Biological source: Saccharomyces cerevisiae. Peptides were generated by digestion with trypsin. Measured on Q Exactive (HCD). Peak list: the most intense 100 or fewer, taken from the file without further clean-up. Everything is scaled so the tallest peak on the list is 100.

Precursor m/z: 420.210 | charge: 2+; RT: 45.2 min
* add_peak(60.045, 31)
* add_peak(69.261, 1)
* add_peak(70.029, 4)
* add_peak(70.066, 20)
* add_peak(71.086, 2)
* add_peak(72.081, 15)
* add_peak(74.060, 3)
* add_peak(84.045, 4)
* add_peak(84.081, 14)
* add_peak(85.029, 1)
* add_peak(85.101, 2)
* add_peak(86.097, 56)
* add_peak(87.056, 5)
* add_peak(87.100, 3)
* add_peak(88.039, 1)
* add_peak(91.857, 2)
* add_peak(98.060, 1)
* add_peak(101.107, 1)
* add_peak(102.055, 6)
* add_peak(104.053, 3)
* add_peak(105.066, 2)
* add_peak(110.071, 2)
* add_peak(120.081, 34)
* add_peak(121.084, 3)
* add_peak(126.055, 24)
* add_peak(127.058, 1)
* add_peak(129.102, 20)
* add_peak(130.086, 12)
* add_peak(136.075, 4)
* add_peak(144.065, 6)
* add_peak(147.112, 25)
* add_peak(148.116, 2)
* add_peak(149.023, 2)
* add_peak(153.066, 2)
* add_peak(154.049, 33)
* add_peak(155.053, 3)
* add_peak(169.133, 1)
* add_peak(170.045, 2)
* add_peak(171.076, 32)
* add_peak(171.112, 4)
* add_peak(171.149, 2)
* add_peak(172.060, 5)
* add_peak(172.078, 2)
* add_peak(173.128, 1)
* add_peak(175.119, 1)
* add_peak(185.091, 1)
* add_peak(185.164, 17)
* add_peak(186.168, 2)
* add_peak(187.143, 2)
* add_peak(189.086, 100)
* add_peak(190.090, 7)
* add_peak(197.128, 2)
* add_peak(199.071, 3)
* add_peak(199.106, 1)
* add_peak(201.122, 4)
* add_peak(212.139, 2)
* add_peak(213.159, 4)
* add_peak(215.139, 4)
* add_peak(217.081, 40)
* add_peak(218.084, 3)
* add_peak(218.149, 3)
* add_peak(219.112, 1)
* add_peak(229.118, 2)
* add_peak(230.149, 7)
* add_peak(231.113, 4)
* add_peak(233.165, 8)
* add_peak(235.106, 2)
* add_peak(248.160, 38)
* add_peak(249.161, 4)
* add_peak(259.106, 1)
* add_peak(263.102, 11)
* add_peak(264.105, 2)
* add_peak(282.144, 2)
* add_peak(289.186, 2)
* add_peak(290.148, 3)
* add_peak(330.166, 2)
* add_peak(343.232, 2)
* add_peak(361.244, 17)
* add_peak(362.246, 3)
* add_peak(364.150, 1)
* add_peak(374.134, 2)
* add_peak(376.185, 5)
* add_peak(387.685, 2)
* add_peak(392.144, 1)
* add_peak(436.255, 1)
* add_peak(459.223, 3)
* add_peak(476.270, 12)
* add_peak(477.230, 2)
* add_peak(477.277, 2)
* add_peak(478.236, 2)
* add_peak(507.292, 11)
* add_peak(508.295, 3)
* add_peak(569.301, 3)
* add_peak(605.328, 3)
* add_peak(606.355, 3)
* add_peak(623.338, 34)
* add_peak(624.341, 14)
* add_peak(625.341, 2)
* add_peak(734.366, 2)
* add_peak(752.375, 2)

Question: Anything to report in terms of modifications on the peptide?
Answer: No, none.

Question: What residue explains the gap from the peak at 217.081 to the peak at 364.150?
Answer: Delta = 147.069; match: phenylalanine (F) (residue mass 147.068).

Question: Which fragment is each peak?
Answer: y1 +K at 147.112; y2 +T at 248.160; y3 +L at 361.244; y4 +D at 476.270; y5 +F at 623.338; y6 +E at 752.375; b2 +SE at 217.081; b3 +F at 364.150; y1-H2O at 129.102; y1-NH3 at 130.086; y2-H2O at 230.149; y3-H2O at 343.232; y5-H2O at 605.328; y6-H2O at 734.366; b2-H2O at 199.071; a1 at 60.045; a2 at 189.086; internal LT-CO at 187.143; internal LT-H2O at 197.128; internal DL-CO at 201.122; internal LT at 215.139; internal DL at 229.118; internal FD-CO at 235.106; internal FD at 263.102; internal DLT at 330.166; internal EFD-H2O at 374.134; internal FDL at 376.185; internal EFD at 392.144; internal FDLT at 477.230; imm. T at 74.060; imm. E-H2O at 84.045; imm. K-NH3 at 84.081; imm. L/I at 86.097; imm. D at 88.039; imm. K at 101.107; imm. E at 102.055; imm. F at 120.081; imm. L/I 13C at 87.100; imm. F 13C at 121.084; y1 13C at 148.116; a2 13C at 190.090; b2 13C at 218.084; y2 13C at 249.161; internal FD 13C at 264.105; y3 13C at 362.246; y4 13C at 477.277; y5 13C at 624.341; y5 13C2 at 625.341

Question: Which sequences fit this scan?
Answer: SEFDLTK
Match confidence: 0.99

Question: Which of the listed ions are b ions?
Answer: b2 and b3.

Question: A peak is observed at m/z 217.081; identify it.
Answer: The annotation at m/z 217.081 is b2, which stands for the first 2 residues (SE), charge 1+.